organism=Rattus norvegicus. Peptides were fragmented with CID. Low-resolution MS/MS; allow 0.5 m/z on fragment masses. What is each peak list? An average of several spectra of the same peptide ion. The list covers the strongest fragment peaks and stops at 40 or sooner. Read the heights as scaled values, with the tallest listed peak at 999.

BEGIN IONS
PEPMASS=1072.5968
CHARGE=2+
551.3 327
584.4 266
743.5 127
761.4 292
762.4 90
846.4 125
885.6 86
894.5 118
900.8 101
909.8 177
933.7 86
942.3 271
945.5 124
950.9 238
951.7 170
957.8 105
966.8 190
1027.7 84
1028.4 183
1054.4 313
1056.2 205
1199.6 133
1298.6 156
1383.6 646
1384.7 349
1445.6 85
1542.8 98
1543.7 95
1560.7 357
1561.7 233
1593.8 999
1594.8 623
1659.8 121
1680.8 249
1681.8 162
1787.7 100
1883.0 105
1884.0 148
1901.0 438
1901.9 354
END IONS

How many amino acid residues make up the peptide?
Residue count: 19.

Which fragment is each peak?
584.4 -> y5; 846.4 -> y7 +FD; 945.5 -> y8 +V; 1383.6 -> y12; 1593.8 -> y14 +PL; 1680.8 -> y15 +S; 966.8 -> y17^2 +NH; 551.3 -> b5; 761.4 -> b7 +PL; 1199.6 -> b11; 1298.6 -> b12 +V; 1445.6 -> b13 +F; 1560.7 -> b14 +D; 1659.8 -> b15 +V; 894.5 -> b16^2 +Q; 1901.0 -> b17 +I; 950.9 -> b17^2; 743.5 -> b7-18; 1542.8 -> b14-18; 1883.0 -> b17-18; 1884.0 -> b17-17; 762.4 -> b7 13C; 1384.7 -> y12 13C; 1561.7 -> b14 13C; 1594.8 -> y14 13C; 1681.8 -> y15 13C; 1901.9 -> b17 13C

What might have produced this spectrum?
LVNHSPLPQNVVFDVQIPK
Est. probability: 99%

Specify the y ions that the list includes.
y5, y7, y8, y12, y14, y15 and y17.